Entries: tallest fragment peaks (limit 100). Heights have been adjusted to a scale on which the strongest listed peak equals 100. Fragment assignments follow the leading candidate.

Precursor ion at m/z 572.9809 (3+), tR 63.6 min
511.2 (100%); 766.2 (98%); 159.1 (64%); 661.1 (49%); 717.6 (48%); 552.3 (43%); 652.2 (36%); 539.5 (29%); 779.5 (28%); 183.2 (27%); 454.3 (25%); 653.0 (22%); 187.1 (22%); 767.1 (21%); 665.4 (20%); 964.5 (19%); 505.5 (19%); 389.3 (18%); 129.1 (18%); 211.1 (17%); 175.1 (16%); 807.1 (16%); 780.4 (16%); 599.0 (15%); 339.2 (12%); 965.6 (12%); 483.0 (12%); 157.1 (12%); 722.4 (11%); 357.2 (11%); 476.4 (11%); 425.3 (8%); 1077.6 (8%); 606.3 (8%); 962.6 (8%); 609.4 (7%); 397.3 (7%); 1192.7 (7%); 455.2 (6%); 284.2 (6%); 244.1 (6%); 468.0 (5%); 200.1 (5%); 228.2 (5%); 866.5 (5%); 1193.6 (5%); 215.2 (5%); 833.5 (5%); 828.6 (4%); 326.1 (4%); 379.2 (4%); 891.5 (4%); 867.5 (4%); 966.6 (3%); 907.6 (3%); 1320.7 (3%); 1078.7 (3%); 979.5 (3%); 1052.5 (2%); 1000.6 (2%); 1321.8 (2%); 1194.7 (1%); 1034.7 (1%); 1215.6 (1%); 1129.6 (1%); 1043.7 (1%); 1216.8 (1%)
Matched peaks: y1 175.1, y3 389.3, y4 552.3, y5 665.4, y6 779.5, y7 907.6, y7²⁺ 454.3, y8 964.5, y8²⁺ 483.0, y9 1077.6, y9²⁺ 539.5, y10 1192.7, y11 1320.7, y11²⁺ 661.1, y12²⁺ 717.6, y13²⁺ 766.2, y13³⁺ 511.2, b2 187.1, b3 284.2, b4 397.3, b10 1052.5, y1-H2O 157.1, b4-H2O 379.2, a2 159.1, y6 iso1 780.4, y8 iso1 965.6, y9 iso1 1078.7, y10 iso1 1193.6, y11 iso1 1321.8
Suggested sequence: DAPLQDIGKNIYTIR
Confidence in the match: near certain
Elemental formula: C76H125N21O24
Error: +0.1 ppm
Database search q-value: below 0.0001
Source protein: RNA-binding protein NOB1 (Nob1, Q8BW10)
Order taken from the database: D1-A2, T13-I14

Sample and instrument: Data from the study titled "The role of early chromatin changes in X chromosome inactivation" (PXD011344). The analysed material came from Mus musculus. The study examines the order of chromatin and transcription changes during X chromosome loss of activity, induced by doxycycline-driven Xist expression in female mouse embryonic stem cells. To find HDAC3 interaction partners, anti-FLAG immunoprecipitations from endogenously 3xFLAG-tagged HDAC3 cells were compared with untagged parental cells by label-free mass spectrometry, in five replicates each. Enzymatic digestion was performed using trypsin. The measurements used Orbitrap Fusion as the mass spectrometer and HCD for fragmentation. Low-resolution MS/MS; allow 0.5 m/z on fragment masses.